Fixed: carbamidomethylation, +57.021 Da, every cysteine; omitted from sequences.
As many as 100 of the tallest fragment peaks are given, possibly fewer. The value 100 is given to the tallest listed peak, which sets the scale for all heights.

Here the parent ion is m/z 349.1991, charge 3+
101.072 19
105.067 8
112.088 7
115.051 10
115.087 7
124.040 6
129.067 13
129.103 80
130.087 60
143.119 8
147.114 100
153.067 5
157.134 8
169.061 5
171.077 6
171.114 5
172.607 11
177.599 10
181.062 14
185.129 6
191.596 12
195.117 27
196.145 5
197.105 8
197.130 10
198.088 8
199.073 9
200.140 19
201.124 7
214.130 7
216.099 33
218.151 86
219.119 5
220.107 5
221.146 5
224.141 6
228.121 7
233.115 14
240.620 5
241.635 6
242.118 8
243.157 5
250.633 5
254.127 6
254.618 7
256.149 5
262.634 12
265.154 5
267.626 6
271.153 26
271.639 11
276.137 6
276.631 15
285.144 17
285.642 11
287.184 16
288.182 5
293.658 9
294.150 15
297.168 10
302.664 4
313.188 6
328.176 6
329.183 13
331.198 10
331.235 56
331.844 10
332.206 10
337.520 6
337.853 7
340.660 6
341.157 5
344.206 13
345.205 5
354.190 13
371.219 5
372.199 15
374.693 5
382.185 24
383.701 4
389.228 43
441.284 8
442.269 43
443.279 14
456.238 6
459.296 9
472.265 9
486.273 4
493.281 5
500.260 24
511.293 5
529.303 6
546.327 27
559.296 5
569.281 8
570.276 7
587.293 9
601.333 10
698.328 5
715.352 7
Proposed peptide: GGRTQSQLAK
P(correct): 99%
Chemical formula: C42H76N16O15; Calculated mass: 1044.5676 Da; Mass error: +7.5 ppm; Backbone bonds with an ion: 8 of 9; Taxon: Homo sapiens
Ions assigned:
147.114 → y1
218.151 → y2
129.103 → y1-18
130.087 → y1-17
331.235 → y3
442.269 → y4-17
216.099 → internal-QS
546.327 → y5
271.153 → b3
500.260 → b5
101.072 → immonium Q
200.140 → y2-18
285.144 → b6-18^2+
372.199 → b4
294.150 → b6^2+
329.183 → y6-17^2+
344.206 → a4
354.190 → b4-18
115.051 → b2
177.599 → b4-18^2+
472.265 → a5
459.296 → y4
587.293 → b6
441.284 → y4-18
198.088 → internal-QS-18
569.281 → b6-18
157.134 → internal-LA-28
242.118 → b5-17^2+
112.088 → immonium R-17
201.124 → y2-17
715.352 → b7
214.130 → internal-GR
185.129 → internal-LA
313.188 → internal-QLA
529.303 → y5-17
254.127 → b3-17
265.154 → y5-17^2+
559.296 → a6
243.157 → a3
250.633 → b5^2+
698.328 → b7-17
486.273 → y9-17^2+

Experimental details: Taxonomy: Homo sapiens. Experimental condition: method: Q Exactive, LC-MS/MS. Enzyme: trypsin. Fragmentation = HCD.